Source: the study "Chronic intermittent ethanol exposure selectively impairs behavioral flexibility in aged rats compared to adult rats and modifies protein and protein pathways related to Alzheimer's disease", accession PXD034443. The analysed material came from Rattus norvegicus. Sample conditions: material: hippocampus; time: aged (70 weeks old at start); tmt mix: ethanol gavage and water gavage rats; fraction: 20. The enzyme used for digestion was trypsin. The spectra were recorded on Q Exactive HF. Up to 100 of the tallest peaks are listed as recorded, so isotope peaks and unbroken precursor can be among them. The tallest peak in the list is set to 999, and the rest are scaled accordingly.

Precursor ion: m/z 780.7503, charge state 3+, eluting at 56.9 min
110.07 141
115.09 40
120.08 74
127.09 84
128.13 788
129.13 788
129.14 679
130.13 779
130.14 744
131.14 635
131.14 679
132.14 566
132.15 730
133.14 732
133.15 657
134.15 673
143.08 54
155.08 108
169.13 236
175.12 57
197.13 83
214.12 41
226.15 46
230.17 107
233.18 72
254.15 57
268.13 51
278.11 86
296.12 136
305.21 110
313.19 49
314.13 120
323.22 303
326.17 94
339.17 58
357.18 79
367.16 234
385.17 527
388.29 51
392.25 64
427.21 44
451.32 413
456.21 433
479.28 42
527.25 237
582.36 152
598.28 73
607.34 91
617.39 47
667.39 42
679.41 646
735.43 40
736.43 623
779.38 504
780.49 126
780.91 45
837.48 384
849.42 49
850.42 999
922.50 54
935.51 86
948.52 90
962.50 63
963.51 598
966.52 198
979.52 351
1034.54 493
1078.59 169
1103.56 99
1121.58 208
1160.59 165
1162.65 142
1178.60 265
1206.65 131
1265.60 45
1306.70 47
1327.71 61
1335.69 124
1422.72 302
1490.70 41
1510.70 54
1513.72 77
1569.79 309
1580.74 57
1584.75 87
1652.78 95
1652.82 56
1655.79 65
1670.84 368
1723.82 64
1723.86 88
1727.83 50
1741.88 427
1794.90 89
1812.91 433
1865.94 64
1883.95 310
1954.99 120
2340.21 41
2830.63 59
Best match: [+304.2071]-SSQGDALASGPVETGPMK[+304.2071]
Confidence: almost certain
Other candidates: none
Modifications: a TMTpro tag on the N-terminus and a TMTpro tag on K18; Chemical formula: C87[13C]14H168N22[15N]4O34S; Mass error: +0.1 ppm; Cleavages seen: 14 of 17; Species: Rattus norvegicus; Measured neutral mass: 2339.229 Da; Residues whose order the peaks leave open: G4-A6, P11-V12
Fragment matches:
- int(GP-CO), 127.09
- tag reporter, 128.13
- tag reporter, 129.13
- tag reporter, 129.14
- tag reporter, 130.13
- tag reporter, 130.14
- tag reporter, 131.14
- tag reporter, 131.14
- tag reporter, 132.14
- tag reporter, 132.15
- tag reporter, 133.14
- tag reporter, 133.15
- tag reporter, 134.15
- int(GP), 155.08
- int(PV-CO), 169.13
- int(PV), 197.13
- int(GPV), 254.15
- cleaved tag, 305.21
- int(PVE), 326.17
- int(GDAL), 357.18
- int(ETGP), 385.17
- b1, 392.25
- y1, 451.32
- b2, 479.28
- y2, 582.36
- b3, 607.34
- y3, 679.41
- y4, 736.43
- y5, 837.48
- b6, 850.42
- a7, 935.51
- y6-H2O, 948.52
- b7, 963.51
- y6, 966.52
- b8, 1034.54
- b9-H2O, 1103.56
- b9, 1121.58
- b10-H2O, 1160.59
- y8, 1162.65
- b10, 1178.60
- y10, 1306.70